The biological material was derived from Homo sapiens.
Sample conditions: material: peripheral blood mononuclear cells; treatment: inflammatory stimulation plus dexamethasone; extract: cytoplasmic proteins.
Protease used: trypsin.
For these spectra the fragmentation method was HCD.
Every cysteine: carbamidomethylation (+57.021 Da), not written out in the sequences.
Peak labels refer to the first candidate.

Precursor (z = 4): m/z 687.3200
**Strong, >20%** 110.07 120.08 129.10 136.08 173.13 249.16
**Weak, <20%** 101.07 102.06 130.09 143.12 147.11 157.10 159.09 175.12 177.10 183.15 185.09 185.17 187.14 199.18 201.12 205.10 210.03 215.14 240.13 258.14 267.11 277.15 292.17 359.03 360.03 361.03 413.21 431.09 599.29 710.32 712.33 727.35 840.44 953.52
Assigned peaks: 147.11 y1+ | 413.21 y3+ | 599.29 y4+ | 727.35 y5+ | 840.44 y6+ | 953.52 y7+ | 277.15 b2+ | 129.10 y1-H2O+ | 130.09 y1-NH3+ | 258.14 y2-H2O+ | 710.32 y5-NH3+ | 249.16 a2+ | 157.10 SP-CO internal | 177.10 GF-CO internal | 185.09 SP internal | 205.10 GF internal | 267.11 HE internal | 292.17 YK internal | 101.07 imm(Q) | 102.06 imm(E) | 110.07 imm(H) | 120.08 imm(F) | 136.08 imm(Y) | 159.09 imm(W)
First choice: YIYKGFESPSDNSSAM[+15.9949]LLQWHEK - good
Modified residues: oxidation on M16 | Precursor mass error: -8.6 ppm | Cleavages seen: 7 of 22 | Organism: Homo sapiens | Neutral mass: 2745.251 Da | Order not fixed by the main ion series: Y1-I2, Y3-M16, H21-E22